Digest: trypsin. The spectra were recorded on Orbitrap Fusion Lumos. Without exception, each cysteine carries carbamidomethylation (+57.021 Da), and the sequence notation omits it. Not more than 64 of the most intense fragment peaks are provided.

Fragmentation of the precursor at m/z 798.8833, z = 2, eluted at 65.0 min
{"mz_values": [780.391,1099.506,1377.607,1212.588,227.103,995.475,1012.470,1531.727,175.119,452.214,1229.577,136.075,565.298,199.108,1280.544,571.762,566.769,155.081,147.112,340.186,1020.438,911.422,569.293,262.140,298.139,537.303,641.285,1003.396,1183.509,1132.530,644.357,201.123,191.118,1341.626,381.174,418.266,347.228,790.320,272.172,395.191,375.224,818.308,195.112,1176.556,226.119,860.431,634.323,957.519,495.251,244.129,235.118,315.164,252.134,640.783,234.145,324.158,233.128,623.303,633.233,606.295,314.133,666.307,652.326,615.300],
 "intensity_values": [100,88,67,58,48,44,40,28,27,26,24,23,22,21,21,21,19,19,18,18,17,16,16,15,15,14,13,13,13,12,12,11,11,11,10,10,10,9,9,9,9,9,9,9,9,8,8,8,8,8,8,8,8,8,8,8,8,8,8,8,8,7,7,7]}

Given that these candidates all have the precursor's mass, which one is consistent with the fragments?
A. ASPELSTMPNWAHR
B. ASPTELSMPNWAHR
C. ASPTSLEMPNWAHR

Pick A, ASPELSTMPNWAHR. Ion matches (b and y): 8 for A, 5 for B and 5 for C.

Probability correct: 99%
Ion assignments:
m/z 780.391: y(6)
m/z 1099.506: y(9)
m/z 1212.588: y(10)
m/z 1012.470: y(8)
m/z 175.119: y(1)
m/z 340.186: internal PEL
m/z 911.422: y(7)
m/z 569.293: y(4)
m/z 1341.626: y(11)
m/z 314.133: internal SPE
m/z 666.307: y(5)-17